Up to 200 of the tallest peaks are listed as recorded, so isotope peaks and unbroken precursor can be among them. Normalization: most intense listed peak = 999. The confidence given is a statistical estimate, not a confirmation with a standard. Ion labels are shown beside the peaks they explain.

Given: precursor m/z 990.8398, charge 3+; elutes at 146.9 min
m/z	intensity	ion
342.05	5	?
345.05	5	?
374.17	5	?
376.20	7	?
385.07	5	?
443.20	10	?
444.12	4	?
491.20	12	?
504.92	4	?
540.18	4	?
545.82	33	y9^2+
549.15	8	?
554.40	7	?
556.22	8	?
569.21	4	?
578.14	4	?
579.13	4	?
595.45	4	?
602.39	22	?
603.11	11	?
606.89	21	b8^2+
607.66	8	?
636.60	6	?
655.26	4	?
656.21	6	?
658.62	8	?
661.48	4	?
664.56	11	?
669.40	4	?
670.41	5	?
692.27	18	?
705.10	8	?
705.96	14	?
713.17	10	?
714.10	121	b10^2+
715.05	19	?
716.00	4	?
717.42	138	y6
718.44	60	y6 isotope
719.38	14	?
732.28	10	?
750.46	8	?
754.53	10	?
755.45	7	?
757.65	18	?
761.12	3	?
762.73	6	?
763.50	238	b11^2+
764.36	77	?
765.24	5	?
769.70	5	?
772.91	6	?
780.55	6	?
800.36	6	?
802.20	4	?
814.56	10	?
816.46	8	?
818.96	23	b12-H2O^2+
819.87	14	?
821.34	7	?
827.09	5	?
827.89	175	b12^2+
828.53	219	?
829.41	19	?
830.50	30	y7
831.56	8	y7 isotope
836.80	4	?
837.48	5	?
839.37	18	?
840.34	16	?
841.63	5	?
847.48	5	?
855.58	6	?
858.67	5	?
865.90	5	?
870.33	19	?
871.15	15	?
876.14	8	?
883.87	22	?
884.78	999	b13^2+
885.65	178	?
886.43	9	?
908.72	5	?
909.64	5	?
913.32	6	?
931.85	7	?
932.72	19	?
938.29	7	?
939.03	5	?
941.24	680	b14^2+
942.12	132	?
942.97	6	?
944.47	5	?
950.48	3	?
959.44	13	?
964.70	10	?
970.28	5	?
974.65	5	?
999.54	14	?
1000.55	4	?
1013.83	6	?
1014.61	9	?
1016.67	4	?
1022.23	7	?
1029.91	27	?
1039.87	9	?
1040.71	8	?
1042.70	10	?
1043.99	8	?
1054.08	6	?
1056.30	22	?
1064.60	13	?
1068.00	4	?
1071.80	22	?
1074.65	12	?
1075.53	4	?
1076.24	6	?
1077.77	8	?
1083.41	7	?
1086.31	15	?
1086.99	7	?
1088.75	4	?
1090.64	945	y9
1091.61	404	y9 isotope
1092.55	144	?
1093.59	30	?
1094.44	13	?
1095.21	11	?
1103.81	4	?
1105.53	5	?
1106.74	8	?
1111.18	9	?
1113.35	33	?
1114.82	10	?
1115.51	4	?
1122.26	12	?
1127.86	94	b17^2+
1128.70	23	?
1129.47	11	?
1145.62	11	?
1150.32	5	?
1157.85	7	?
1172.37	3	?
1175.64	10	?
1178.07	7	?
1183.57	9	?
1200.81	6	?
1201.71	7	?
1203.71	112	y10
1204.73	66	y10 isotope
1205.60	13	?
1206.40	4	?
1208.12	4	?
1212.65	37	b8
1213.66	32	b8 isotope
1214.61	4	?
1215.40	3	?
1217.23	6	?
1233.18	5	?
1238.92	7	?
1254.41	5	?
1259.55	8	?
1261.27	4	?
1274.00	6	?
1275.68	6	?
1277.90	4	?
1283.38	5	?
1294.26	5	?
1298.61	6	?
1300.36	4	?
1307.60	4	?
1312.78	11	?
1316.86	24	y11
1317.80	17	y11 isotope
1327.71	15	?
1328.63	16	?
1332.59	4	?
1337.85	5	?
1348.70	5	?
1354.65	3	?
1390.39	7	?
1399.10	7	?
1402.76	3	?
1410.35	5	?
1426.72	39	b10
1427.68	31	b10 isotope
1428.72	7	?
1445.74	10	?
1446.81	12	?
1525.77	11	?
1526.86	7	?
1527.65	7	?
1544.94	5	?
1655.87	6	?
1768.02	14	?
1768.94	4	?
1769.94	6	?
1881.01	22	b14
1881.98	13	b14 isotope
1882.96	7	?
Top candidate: (tmt)-NFSNFC(cam)NVDVVEILPYLPC(cam)LTAR
Est. probability: 99%
Mods: a TMT 6/10/11-plex tag on the N-terminus, carbamidomethylation on C6 and carbamidomethylation on C19 | Elemental formula: C131[13C]4H209N32[15N]O38S2 | Theoretical neutral mass: 2969.4982 Da | Explained intensity: 67% | Bond coverage: 8 of 22 | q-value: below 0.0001 | Source protein: Mitochondrial antiviral-signaling protein (MAVS, Q7Z434) | Organism: Homo sapiens | Order taken from the database: N1-V8, D9-V10, P15-Y16, P18-R23

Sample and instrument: The sample was taken from Homo sapiens. Proteins were proteolysed with trypsin. Tandem mass spectra were obtained on Orbitrap Fusion by means of CID fragmentation. Expect fragment mass errors of up to 0.5 m/z.